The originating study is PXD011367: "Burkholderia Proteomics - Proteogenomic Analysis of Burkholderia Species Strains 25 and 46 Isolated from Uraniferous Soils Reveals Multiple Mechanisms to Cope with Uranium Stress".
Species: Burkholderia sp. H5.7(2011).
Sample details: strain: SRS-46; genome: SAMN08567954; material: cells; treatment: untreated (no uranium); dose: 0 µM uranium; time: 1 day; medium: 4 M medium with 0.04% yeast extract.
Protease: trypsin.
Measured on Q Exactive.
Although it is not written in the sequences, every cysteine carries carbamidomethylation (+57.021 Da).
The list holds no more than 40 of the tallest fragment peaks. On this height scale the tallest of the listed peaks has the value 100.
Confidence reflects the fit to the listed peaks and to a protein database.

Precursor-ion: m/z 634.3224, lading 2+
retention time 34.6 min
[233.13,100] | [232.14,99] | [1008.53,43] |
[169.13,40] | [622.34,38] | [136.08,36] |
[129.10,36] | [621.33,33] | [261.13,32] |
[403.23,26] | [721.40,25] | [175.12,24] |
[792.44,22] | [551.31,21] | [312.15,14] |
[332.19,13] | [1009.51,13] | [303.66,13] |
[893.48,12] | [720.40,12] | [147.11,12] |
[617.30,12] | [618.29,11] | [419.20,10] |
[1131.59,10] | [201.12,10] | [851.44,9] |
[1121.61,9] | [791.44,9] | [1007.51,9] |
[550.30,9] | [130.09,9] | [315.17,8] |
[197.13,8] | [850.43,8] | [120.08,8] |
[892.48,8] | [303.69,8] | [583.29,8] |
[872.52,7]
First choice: M[+15.9949]LDTAVAFANAK
Match confidence: 0.99
Error: +1.9 ppm; Explained intensity: 43%; Observed mass: 1266.630 Da; Order not shown by the fragments: M1-L2, N10-A11
Identified fragments:
- a2, 233.13
- y1-H2O, 129.10
- y6, 621.33
- b2, 261.13
- y4, 403.23
- b3-CH4SO, 312.15
- y3, 332.19
- y7, 720.40
- y1, 147.11
- y2-NH3, 201.12
- y8, 791.44
- y10, 1007.51
- y5, 550.30
- y1-NH3, 130.09
- y3-NH3, 315.17
- b2-CH4SO, 197.13
- imm F, 120.08
- y9, 892.48